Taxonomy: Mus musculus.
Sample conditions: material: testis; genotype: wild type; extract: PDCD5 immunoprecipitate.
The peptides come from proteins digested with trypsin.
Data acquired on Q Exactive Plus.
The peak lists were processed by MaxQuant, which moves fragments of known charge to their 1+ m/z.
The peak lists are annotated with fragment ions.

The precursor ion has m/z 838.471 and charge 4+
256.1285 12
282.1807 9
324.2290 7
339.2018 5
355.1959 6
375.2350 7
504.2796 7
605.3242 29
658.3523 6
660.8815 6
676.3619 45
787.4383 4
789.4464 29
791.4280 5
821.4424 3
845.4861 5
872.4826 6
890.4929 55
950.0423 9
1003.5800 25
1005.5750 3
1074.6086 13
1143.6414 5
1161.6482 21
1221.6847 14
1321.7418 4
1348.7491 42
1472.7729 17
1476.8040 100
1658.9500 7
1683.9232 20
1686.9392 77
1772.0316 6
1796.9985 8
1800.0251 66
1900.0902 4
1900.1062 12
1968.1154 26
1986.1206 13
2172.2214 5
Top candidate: no peptide assigned
Neutral mass: 3349.855 Da